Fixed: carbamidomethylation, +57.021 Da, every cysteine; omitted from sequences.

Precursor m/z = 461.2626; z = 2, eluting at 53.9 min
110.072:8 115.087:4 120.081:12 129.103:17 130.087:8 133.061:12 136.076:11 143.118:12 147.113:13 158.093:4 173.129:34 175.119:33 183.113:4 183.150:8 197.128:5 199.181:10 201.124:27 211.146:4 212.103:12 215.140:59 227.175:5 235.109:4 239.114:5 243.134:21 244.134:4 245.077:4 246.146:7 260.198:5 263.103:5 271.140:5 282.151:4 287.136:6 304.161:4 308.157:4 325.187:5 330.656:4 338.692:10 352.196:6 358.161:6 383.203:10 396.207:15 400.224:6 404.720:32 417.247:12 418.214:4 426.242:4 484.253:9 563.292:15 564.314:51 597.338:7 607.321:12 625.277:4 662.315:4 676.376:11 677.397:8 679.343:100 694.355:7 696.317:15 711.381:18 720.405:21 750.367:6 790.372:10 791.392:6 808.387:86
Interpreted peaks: 110.072: imm. H | 133.061: y1+ | 183.150: a2+ | 211.146: b2+ | 246.146: y2+ | 308.157: b3-NH3+ | 325.187: b3+ | 338.692: b6++ | 383.203: y3+ | 396.207: y7-NH3++ | 404.720: y7++ | 484.253: y4+ | 597.338: y5+ | 676.376: b6+ | 694.355: y6-NH3+ | 711.381: y6+
Possible sequences: {"LPNLTHLN": "firm"}
Formula: C41H68N12O12; Calculated monoisotopic mass: 920.5080 Da; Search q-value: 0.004; Source protein: Acidic leucine-rich nuclear phosphoprotein 32 family member B (ANP32B, Q92688); Protein positions: 87-94; Order taken from the database: none

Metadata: Sample source (organism): Homo sapiens. Digestion: trypsin. The measurements used LTQ Orbitrap as the mass spectrometer and HCD for fragmentation.